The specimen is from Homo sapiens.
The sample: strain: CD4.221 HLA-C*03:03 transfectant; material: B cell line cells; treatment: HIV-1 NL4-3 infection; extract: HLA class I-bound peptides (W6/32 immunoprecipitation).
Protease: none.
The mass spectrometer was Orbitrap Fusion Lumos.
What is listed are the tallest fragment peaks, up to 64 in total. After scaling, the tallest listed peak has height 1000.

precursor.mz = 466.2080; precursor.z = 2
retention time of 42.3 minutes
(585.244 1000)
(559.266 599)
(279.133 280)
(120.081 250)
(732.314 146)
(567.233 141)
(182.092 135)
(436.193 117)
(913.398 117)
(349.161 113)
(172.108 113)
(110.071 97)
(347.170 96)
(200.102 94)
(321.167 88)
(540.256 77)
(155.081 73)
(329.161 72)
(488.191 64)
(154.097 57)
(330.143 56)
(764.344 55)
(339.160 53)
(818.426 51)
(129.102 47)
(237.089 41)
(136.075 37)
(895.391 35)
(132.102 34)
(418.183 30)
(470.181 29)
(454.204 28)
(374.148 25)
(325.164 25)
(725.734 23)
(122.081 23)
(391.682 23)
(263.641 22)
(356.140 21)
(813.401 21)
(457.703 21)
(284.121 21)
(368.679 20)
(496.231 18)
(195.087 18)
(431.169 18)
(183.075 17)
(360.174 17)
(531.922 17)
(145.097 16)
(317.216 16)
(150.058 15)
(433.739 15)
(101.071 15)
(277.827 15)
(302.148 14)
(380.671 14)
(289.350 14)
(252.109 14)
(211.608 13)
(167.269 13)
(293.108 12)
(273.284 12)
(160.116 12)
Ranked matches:
1) QAFPGGHSM, confident, 99%
Modified residues: none
Chemical formula: C40H58N12O12S
Calculated mass: 930.4018 Da
Precursor error: -0.4 ppm
Share of listed intensity explained: 63%
Cleavages seen: 7 of 8
Protein match: DNA ligase 3 (LIG3, P49916)
Organism: Homo sapiens
Observed mass: 930.401 Da
Residues the ladder does not order: Q1-A2
Interpreted peaks:
(585.244 1000) (y6)
(559.266 599) (?)
(279.133 280) (?)
(120.081 250) (imm. F)
(732.314 146) (y7)
(567.233 141) (y6-H2O)
(182.092 135) (b2-H2O)
(436.193 117) (int(PGGHS))
(913.398 117) (?)
(349.161 113) (int(PGGH))
(172.108 113) (a2)
(110.071 97) (imm. H)
(347.170 96) (b3)
(200.102 94) (b2)
(321.167 88) (?)
(540.256 77) (b6-H2O)
(155.081 73) (int(PG))
(329.161 72) (b3-H2O)
(488.191 64) (y5)
(154.097 57) (?)
(330.143 56) (b3-NH3)
(764.344 55) (b8-H2O)
(339.160 53) (b7-H2O 2+)
(818.426 51) (?)
(129.102 47) (?)
(237.089 41) (y2)
(136.075 37) (?)
(895.391 35) (?)
(132.102 34) (?)
(418.183 30) (?)
(470.181 29) (y5-H2O)
(454.204 28) (?)
(374.148 25) (y3)
(325.164 25) (?)
(725.734 23) (?)
(122.081 23) (?)
(391.682 23) (b8 2+)
(263.641 22) (?)
(356.140 21) (y3-H2O)
(813.401 21) (?)
(457.703 21) (?)
(284.121 21) (y6-H2O 2+)
(368.679 20) (?)
(496.231 18) (?)
(195.087 18) (int(GH))
(431.169 18) (y4)
(183.075 17) (b2-NH3)
(360.174 17) (?)
(531.922 17) (?)
(145.097 16) (?)
(317.216 16) (?)
(150.058 15) (y1)
(433.739 15) (?)
(101.071 15) (a1)
(277.827 15) (?)
(302.148 14) (int(FPG))
(380.671 14) (?)
(289.350 14) (?)
(252.109 14) (int(GGH))
(211.608 13) (?)
(167.269 13) (?)
(293.108 12) (?)
(273.284 12) (?)
(160.116 12) (?)